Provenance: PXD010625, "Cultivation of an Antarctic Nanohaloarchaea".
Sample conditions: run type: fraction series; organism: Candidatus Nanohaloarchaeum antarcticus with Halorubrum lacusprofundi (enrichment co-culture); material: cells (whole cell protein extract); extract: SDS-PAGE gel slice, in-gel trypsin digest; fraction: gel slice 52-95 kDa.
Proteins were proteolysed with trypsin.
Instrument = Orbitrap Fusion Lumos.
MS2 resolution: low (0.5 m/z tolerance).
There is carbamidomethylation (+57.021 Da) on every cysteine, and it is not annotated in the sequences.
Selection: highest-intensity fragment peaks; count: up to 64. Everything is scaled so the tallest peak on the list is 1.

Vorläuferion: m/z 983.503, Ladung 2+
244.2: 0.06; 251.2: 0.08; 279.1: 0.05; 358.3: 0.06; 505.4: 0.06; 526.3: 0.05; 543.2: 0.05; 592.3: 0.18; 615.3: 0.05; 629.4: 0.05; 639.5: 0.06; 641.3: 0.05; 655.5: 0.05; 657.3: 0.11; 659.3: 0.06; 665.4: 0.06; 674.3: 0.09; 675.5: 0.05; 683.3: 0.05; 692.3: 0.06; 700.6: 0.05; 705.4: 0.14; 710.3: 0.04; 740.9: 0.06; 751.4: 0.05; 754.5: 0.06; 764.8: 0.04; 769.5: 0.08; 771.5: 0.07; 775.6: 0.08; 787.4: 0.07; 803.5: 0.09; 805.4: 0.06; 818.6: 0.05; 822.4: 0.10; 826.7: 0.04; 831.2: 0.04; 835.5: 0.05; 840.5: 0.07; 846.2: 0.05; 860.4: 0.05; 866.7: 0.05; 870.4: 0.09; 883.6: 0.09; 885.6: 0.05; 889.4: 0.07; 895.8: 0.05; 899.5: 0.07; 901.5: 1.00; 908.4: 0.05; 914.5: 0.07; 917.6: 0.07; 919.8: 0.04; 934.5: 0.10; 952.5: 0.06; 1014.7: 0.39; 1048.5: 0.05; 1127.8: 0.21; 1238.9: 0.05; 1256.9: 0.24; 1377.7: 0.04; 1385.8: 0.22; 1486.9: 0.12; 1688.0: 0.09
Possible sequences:
1) MFSNTEELLPVISFNPK, high
Chemical formula: C90H140N20O27S; Calculated monoisotopic mass: 1964.9918 Da; Bond coverage: 12 of 16; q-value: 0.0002; Observed mass: 1964.991 Da; Order taken from the database: M1-F2, S3-N4, P10-V11, P16-K17
Labelled peaks:
m/z 901.5: y8
m/z 1014.7: y9
m/z 1256.9: y11
m/z 1385.8: y12
m/z 1127.8: y10
m/z 592.3: y5
m/z 705.4: y6
m/z 1486.9: y13
m/z 822.4: b7-NH3
m/z 934.5: b8-H2O
m/z 883.6: y8-H2O
m/z 1688.0: y15
m/z 251.2: a2
m/z 787.4: y7-NH3
m/z 358.3: y3
m/z 692.3: b6-H2O
m/z 505.4: y4
m/z 952.5: b8
m/z 244.2: y2
m/z 835.5: y15-H2O(2+)
m/z 1048.5: b9-NH3
m/z 279.1: b2
m/z 1238.9: y11-H2O
m/z 710.3: b6